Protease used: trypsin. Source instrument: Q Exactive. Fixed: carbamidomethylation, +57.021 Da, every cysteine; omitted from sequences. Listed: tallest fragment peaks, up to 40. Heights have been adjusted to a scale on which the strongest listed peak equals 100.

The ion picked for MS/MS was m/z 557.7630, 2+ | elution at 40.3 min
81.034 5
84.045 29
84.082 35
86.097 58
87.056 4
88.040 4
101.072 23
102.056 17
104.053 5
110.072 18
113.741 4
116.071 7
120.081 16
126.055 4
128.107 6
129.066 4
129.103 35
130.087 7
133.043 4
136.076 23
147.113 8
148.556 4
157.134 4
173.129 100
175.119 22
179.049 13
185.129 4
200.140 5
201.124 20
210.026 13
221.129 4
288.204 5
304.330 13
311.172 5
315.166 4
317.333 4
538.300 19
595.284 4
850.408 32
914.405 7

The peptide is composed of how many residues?
Residues: 9.

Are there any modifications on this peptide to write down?
Yes. Mods: oxidation on M4.

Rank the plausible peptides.
TVNM[Oxidation]DYSLR (very strong, 99%)

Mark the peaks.
- L/I immonium, 86.097
- N immonium, 87.056
- D immonium, 88.040
- M immonium, 104.053
- Y immonium, 136.076
- a2, 173.129
- y1, 175.119
- b2, 201.124
- y2, 288.204
- b3, 315.166
- y4, 538.300
- y7-CH4SO, 850.408
- y7, 914.405

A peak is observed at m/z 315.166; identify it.
m/z 315.166 is due to b3, that is, the first 3 residues (TVN), charge 1+.

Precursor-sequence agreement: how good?
The mass error is -0.9 ppm, as the calculated m/z is 557.7635.